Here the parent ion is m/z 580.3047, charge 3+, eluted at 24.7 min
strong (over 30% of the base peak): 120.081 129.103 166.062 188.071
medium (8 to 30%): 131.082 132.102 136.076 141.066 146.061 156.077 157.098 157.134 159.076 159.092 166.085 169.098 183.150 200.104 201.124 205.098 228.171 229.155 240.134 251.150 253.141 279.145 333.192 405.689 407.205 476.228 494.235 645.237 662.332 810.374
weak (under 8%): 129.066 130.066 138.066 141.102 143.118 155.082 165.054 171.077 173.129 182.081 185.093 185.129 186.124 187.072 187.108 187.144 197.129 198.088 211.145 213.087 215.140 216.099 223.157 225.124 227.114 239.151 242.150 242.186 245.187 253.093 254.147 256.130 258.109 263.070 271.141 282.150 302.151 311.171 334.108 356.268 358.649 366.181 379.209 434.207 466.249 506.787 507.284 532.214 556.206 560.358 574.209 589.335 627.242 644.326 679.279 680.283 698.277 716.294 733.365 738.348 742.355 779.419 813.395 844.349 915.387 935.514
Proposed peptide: (fo)-HIQSPAAADM(ox)IKVKW (prob. 0.90)
Mods: formylation on the N-terminus and oxidation on M10
Chemical formula: C78H123N21O22S
Theoretical neutral mass: 1737.8872 Da
Intensity explained: 27%
From protein: DUF481 domain-containing protein (NITMOv2_0200, A0A0K2G6T4)
Residues: 51-65
Species: Nitrospira moscoviensis
Precursor neutral mass: 1737.892 Da
Order not fixed by the main ion series: P5-A6, D9-I11, K12-V13
Labelled peaks: b1 = 166.06; b2 = 279.15; Imm-W = 159.09; a2 = 251.15; b4 = 494.24; b4-H2O = 476.23; b6 = 662.33; b3 = 407.21; y1 = 205.10; int PAA = 240.13; y2 = 333.19; b7 = 733.37; a1 = 138.07; y4 = 560.36; int AAD = 258.11; int KVK = 356.27; b6-H2O = 644.33; int ADM(ox) = 334.11; int SPA = 256.13; a3 = 379.21; y7 = 935.51; int PAAA = 311.17

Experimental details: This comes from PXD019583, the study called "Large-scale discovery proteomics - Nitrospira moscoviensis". The sample was sourced from Nitrospira moscoviensis. Sample conditions: strain: M-1; genome: NZ_CP011801.1; material: cells; medium: NOB mineral salts medium with nitrite; setting: membrane bioreactor, steady state; extract: membrane protein fraction (DDM solubilised). Protease: chymotrypsin. Measurements were performed with Q Exactive as the instrument.